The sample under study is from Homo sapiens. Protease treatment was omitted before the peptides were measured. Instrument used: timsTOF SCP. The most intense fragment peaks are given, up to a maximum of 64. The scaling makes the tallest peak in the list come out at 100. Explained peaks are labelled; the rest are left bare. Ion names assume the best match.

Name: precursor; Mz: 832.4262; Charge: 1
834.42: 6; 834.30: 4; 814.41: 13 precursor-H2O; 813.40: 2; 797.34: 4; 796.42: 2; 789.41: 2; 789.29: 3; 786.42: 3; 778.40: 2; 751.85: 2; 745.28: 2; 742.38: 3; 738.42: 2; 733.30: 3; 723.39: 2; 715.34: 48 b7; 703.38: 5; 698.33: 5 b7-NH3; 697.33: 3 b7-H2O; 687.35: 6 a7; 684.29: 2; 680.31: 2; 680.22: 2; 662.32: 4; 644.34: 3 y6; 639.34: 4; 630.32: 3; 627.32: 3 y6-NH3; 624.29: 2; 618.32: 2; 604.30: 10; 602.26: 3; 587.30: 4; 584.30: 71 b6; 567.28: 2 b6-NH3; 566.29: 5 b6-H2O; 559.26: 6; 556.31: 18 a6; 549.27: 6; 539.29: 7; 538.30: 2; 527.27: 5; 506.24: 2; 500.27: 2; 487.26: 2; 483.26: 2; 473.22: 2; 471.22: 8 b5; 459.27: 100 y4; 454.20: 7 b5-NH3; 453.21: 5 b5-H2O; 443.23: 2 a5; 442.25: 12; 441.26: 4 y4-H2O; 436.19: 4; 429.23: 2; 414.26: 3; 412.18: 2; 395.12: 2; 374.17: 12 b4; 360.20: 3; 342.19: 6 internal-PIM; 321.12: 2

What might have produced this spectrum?
STGQPIMV
Chance of being right: 99%
Alternatives: none close

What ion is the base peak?
The peak at m/z 459.27 is y4: the last 4 residues (PIMV), charge 1+.